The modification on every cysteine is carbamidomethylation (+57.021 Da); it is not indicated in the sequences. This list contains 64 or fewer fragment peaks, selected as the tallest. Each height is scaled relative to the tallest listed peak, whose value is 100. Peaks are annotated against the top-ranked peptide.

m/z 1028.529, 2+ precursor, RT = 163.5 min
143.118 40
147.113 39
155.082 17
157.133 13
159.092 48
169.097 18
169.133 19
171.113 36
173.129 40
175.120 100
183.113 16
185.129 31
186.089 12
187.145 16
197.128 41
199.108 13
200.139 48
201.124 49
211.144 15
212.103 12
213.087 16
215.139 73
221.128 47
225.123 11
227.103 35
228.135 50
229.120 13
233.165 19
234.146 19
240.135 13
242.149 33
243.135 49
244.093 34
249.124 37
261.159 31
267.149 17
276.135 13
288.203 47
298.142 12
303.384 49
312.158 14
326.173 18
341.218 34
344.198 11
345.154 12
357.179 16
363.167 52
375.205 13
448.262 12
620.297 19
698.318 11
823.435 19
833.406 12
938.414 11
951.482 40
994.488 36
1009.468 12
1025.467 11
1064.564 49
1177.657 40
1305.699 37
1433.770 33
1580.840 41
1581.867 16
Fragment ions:
m/z 175.120: y1
m/z 823.435: y7
m/z 951.482: y8
m/z 1064.564: y9
m/z 1177.657: y10
m/z 1305.699: y11
m/z 1433.770: y12
m/z 1580.840: y13
m/z 249.124: b2
m/z 363.167: b3
m/z 345.154: b3-H2O
m/z 221.128: a2
m/z 375.205: internal FNL
Top candidate: TFNLFQQLIQSSFVVER
Confidence: high, 90%
Modifications: none
Chemical formula: C95H146N24O27
Calculated mass: 2055.0789 Da
Backbone bonds with an ion: 10 of 16
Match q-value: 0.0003
Protein match: Signal transducer and activator of transcription (STAT1, A0ABI7ZKF4)
Neutral mass: 2055.043 Da
Order taken from the database: T1-F2, S11-E16

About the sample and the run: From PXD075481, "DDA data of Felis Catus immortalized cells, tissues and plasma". The sample was sourced from Felis catus. Experimental condition: material: brain tissue; health: healthy. The enzyme used for digestion was trypsin. Setup: Q Exactive HF, HCD.